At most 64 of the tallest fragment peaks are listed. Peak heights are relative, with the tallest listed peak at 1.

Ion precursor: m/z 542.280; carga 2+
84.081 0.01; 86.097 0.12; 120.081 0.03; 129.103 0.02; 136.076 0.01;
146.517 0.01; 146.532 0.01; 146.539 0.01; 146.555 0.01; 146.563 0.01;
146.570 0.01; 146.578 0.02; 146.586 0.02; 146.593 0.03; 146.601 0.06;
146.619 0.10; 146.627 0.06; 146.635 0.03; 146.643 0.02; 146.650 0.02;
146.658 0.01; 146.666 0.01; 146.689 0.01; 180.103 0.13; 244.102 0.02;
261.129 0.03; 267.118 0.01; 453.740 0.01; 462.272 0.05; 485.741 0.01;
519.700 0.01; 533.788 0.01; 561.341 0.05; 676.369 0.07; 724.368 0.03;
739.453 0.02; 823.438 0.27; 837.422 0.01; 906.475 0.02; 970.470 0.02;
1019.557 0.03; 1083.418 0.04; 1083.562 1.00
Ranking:
- IM[Oxidation]FDVTSRV, 0.99
Chemical formula: C47H78N12O15S
Calculated monoisotopic mass: 1082.5430 Da
Share of listed intensity explained: 67%
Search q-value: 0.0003
Species: Homo sapiens
Order taken from the database: T6-V9
Marked peaks:
84.081 0.01 (unknown); 86.097 0.12 (L/I immonium); 120.081 0.03 (F immonium); 129.103 0.02 (unknown); 136.076 0.01 (unknown);
146.517 0.01 (unknown); 146.532 0.01 (unknown); 146.539 0.01 (unknown); 146.555 0.01 (unknown); 146.563 0.01 (unknown);
146.570 0.01 (unknown); 146.578 0.02 (unknown); 146.586 0.02 (unknown); 146.593 0.03 (unknown); 146.601 0.06 (unknown);
146.619 0.10 (unknown); 146.627 0.06 (unknown); 146.635 0.03 (unknown); 146.643 0.02 (unknown); 146.650 0.02 (unknown);
146.658 0.01 (unknown); 146.666 0.01 (unknown); 146.689 0.01 (unknown); 180.103 0.13 (unknown); 244.102 0.02 (unknown);
261.129 0.03 (b2); 267.118 0.01 (unknown); 453.740 0.01 (y8-CH4SO 2+); 462.272 0.05 (y4); 485.741 0.01 (y8 2+);
519.700 0.01 (unknown); 533.788 0.01 (unknown); 561.341 0.05 (y5); 676.369 0.07 (y6); 724.368 0.03 (unknown);
739.453 0.02 (unknown); 823.438 0.27 (y7); 837.422 0.01 (unknown); 906.475 0.02 (y8-CH4SO); 970.470 0.02 (y8);
1019.557 0.03 (unknown); 1083.418 0.04 (unknown); 1083.562 1.00 (precursor)

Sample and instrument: Species sampled: Homo sapiens. Note that the peptides were measured with no protease digestion. These spectra were measured on Orbitrap Fusion.